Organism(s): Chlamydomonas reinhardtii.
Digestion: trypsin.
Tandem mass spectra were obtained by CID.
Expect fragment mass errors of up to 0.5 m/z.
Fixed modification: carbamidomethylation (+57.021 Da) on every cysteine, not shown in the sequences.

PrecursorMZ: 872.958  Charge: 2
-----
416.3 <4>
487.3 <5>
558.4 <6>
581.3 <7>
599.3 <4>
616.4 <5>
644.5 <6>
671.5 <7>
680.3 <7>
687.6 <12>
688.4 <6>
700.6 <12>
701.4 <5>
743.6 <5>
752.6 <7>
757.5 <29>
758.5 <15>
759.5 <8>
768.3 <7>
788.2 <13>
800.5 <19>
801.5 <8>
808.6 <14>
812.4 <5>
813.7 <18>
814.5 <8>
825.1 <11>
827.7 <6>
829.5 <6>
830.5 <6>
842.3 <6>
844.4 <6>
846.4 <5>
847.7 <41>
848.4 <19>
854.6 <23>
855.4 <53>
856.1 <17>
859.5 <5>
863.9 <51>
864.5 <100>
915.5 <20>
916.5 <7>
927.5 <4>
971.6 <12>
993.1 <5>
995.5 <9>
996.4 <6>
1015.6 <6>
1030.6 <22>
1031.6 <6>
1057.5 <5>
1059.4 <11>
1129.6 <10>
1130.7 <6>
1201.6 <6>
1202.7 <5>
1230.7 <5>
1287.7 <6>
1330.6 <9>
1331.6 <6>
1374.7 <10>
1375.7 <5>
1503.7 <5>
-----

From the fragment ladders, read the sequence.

The 2+ precursor at m/z 872.958 corresponds to a neutral mass of 1743.901 Da.

In the y series, reading runs from the C-terminus and begins at water plus a proton (19.018):
y ion 416.3: +397.3 = a gap that this step does not resolve
y ion 558.4: +142.1 = possibly A + A
y ion 671.5: +113.1 = L/I
y ion 800.5: +129.0 = E
y ion 915.5: +115.0 = D
y ion 1030.6: +115.1 = D
y ion 1129.6: +99.0 = V
y ion 1230.7: +101.1 = T
y ion 1287.7: +57.0 = G
y ion 1374.7: +87.0 = S
y ion 1503.7: +129.0 = E
Whole peptide (MH+) minus the last y ion: 241.2 = a gap, perhaps K/Q + L/I

For the b series, read from the N-terminus and start from a proton (1.007):
b ion 616.4: +615.4 = a gap that this step does not resolve
b ion 830.5: +214.1 = a gap, perhaps D + V, or L/I + T

From these steps alone: {241.2}ESGTVDDEL{142.1}{397.3}. Read L as L or I.

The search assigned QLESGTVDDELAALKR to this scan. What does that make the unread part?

QL accounts for the 241.2 gap (calc. 241.143).
AA accounts for the 142.1 gap (calc. 142.074).
LKR accounts for the 397.3 gap (calc. 397.280).
The peptide's calculated mass is 1743.900 Da.

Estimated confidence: 99%
Peaks accounted for:
  863.9 precursor-H2O²⁺
  1030.6 y9
  915.5 y8
  800.5 y7
  1129.6 y10
  1374.7 y13
  801.5 y7 isotope
  752.6 y14²⁺
  916.5 y8 isotope
  671.5 y6
  1287.7 y12
  830.5 b8
  558.4 y5
  1031.6 y9 isotope
  644.5 y12²⁺
  1130.7 y10 isotope
  616.4 b6
  812.4 b8-H2O
  1230.7 y11
  1057.5 b10-NH3
  1375.7 y13 isotope
  1503.7 y14
  599.3 b6-NH3
  927.5 b9-H2O
  416.3 y3